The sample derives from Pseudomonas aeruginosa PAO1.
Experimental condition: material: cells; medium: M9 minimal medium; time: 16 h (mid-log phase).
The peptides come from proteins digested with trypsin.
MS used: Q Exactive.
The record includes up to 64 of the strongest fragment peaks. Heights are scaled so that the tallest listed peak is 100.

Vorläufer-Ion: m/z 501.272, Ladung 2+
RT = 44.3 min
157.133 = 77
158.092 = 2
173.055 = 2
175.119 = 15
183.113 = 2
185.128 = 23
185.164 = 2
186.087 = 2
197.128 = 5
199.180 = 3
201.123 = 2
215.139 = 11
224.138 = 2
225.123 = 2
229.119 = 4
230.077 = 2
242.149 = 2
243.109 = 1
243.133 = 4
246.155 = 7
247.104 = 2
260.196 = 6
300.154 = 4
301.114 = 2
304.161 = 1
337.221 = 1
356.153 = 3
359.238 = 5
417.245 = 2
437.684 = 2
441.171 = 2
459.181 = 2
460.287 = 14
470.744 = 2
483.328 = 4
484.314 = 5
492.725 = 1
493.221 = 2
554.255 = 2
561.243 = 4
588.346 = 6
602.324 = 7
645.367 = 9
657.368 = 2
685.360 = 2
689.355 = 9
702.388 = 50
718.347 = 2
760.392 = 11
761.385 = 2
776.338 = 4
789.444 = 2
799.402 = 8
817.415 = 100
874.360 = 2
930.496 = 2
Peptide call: ALDGGQTLAR
Assignment confidence: 99%
PTMs: none | Chemical formula: C41H72N14O15 | Intensity explained: 78% | Bonds covered: 9 of 9 | Source protein: Tryptophan synthase alpha chain (trpA, P07344) | Location: 71-80 | Protein's organism: Pseudomonas aeruginosa | Neutral mass: 1000.529 Da
Labelled peaks:
  157.133 a2
  158.092 y1-NH3
  173.055 internal-DG
  175.119 y1
  185.128 b2
  186.087 internal-GQ
  197.128 internal-TL-H2O
  201.123 internal-LD-CO
  215.139 internal-TL
  229.119 internal-LD
  230.077 internal-DGG
  243.109 internal-GGQ
  246.155 y2
  300.154 b3
  359.238 y3
  460.287 y4
  588.346 y5
  645.367 y6
  685.360 y7-NH3
  702.388 y7
  799.402 y8-H2O
  817.415 y8
  930.496 y9
Probable co-eluting peptide: ELASGQLER, charge 2, m/z 501.76; its peaks: b2 243.133, y2 304.161, y3 417.245, y5 602.324, y6 689.355, y7 760.392